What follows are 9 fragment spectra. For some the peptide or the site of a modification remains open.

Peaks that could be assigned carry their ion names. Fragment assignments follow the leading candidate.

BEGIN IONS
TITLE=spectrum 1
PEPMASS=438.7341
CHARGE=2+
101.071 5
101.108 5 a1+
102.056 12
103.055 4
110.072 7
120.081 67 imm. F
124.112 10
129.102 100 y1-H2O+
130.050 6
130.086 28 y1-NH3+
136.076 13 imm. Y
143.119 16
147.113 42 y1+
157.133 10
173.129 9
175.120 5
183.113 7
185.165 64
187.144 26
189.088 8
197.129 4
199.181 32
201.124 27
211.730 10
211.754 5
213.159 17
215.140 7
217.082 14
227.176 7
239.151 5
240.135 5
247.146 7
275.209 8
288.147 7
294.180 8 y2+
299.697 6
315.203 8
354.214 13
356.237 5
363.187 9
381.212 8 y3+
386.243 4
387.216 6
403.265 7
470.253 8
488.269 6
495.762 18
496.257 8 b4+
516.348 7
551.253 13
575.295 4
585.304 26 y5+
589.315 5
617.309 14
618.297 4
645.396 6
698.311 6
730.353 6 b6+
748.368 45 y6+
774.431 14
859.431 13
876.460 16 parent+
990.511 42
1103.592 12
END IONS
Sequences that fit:
1. KYGFSFK | 80%

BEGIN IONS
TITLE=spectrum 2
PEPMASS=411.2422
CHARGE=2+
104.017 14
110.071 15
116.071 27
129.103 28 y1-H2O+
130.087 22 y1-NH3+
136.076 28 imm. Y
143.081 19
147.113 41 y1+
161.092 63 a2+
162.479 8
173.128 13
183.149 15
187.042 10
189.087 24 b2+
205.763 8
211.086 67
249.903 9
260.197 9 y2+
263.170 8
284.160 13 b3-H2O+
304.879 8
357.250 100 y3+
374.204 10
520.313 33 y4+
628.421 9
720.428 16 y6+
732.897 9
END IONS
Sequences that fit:
1. TSLYPLK | 95%
Modified residues: none
Bond coverage: 6 of 6
Protein match: Glutamate racemase 1 (racE, P94556)

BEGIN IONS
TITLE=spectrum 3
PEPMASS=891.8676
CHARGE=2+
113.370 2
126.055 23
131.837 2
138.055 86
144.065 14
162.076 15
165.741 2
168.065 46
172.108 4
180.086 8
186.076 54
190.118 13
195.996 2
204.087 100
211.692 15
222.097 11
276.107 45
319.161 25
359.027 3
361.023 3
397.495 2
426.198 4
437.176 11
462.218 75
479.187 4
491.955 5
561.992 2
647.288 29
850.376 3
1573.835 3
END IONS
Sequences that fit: no confident match

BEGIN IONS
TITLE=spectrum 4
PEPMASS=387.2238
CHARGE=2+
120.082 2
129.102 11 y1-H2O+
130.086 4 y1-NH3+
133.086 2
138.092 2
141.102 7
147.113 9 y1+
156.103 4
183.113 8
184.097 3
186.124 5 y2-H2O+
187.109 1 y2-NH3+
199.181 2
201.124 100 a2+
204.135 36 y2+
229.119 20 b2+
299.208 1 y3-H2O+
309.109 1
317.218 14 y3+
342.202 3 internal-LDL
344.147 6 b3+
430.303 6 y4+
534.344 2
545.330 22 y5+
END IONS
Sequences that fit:
1. DLDLIGK | 95%
Modified residues: none
Bond coverage: 5 of 6
Protein match: Methionine aminopeptidase 2 (mapB, O34484)

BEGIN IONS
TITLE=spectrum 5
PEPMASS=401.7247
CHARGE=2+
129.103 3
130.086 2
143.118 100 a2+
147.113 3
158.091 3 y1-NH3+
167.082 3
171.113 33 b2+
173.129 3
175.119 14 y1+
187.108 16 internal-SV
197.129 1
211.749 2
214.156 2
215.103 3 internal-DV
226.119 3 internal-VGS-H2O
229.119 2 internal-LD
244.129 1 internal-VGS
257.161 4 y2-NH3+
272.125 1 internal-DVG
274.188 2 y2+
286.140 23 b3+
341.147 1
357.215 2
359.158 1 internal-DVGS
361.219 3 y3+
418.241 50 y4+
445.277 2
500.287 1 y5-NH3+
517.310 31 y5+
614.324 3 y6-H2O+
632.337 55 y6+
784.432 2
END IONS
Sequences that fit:
1. GLDVGSVR | 98%
Modified residues: none
Bond coverage: 6 of 7
Protein match: 4-hydroxy-tetrahydrodipicolinate synthase (dapA, Q04796)

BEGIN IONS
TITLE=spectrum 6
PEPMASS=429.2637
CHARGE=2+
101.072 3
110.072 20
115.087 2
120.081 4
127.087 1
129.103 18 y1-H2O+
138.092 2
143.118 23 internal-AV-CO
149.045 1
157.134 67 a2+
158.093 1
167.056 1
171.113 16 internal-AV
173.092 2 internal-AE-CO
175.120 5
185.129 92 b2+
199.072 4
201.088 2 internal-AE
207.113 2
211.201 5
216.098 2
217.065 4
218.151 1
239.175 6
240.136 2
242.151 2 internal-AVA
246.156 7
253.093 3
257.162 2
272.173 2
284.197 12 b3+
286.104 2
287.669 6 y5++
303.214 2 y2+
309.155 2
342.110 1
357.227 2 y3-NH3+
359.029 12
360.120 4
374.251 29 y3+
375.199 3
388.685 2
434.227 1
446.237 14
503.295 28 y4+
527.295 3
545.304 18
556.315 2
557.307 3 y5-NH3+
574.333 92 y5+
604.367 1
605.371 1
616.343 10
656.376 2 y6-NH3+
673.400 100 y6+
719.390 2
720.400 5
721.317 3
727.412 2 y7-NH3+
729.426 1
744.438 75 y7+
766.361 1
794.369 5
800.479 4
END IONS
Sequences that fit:
1. IAVAEARK | 98%
Modified residues: none
Bond coverage: 6 of 7
Protein match: Small ribosomal subunit protein uS2 (rpsB, P21464)

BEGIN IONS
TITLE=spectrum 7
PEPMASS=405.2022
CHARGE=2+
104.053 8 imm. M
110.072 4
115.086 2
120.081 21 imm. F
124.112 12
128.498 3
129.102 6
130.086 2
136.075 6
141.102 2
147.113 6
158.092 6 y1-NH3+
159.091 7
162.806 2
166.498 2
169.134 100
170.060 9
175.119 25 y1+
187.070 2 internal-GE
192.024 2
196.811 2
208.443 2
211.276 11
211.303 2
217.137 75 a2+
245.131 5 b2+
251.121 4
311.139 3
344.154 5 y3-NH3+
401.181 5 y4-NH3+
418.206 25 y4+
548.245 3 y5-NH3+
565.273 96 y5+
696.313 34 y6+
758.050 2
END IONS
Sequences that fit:
1. IMFGGER | 80%

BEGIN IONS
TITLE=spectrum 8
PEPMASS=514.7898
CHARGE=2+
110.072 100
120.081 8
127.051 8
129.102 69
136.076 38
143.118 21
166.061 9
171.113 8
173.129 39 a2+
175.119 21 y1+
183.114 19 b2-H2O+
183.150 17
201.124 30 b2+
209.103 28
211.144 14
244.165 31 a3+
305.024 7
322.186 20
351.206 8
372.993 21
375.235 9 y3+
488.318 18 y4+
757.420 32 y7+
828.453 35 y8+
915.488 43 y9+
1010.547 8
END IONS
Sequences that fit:
1. ISAGPDLISR | 98%
Modified residues: none
Bond coverage: 6 of 9
Protein match: Ribonuclease J1 (rnjA, Q45493)

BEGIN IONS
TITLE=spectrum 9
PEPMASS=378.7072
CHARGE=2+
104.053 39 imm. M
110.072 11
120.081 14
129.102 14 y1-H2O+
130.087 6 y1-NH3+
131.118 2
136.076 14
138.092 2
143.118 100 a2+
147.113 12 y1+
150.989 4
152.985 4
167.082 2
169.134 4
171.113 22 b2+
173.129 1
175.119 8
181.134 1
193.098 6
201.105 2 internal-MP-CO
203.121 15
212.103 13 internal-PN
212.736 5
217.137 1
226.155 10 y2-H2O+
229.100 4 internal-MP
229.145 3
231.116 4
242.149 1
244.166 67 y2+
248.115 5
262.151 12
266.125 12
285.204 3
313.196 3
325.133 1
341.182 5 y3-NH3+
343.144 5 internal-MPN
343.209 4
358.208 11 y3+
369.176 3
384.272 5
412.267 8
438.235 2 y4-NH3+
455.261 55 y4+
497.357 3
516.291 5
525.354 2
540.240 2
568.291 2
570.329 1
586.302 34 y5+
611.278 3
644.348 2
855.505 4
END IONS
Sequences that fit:
1. GLMPNPK | 95%
Modified residues: none
Bond coverage: 5 of 6
Protein match: Large ribosomal subunit protein uL1 (rplA, Q06797)

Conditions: Sample: Bacillus subtilis subsp. subtilis str. 168. Cleaved with trypsin. MS instrument: Q Exactive.